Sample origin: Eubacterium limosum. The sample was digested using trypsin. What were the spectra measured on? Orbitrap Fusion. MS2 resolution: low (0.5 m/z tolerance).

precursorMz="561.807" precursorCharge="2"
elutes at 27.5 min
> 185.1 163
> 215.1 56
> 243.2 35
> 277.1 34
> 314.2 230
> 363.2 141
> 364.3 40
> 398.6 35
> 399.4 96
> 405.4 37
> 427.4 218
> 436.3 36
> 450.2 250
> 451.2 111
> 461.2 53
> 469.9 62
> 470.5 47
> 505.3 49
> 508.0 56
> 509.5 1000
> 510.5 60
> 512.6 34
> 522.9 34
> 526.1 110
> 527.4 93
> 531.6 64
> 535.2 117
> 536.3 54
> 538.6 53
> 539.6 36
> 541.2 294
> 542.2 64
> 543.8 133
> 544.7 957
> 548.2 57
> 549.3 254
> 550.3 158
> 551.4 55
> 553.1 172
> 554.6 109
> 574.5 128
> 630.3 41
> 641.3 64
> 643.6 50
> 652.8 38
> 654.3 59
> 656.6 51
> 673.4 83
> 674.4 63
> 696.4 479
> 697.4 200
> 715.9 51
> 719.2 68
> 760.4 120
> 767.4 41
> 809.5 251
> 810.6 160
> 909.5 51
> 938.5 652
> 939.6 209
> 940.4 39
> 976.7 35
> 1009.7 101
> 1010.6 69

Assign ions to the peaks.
[(938.5, "y8"), (696.4, "y6"), (549.3, "y5"), (809.5, "y7"), (450.2, "y4"), (314.2, "b3"), (427.4, "b4"), (939.6, "y8+i"), (697.4, "y6+i"), (553.1, "precursor-H2O²⁺"), (185.1, "b2"), (810.6, "y7+i"), (363.2, "y3"), (574.5, "b5"), (760.4, "b7"), (1009.7, "y9"), (399.4, "a4"), (673.4, "b6"), (1010.6, "y9+i"), (469.9, "y8²⁺"), (505.3, "y9²⁺"), (364.3, "y3+i"), (405.4, "y7²⁺"), (976.7, "b9")]

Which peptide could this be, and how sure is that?
IAEIFVSTDK 99%

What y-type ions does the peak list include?
y3, y4, y5, y6, y7, y8 and y9.

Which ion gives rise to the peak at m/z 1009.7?
At m/z 1009.7: y9, corresponding to the last 9 residues (AEIFVSTDK), charge 1+.

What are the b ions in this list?
b2, b3, b4, b5, b6, b7 and b9.

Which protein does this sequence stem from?
Vitamin B12-dependent ribonucleotide reductase (B2M23_17070, A0AAC9QWY7), residues 828 to 837 (not unique: other genes encoding it, 2).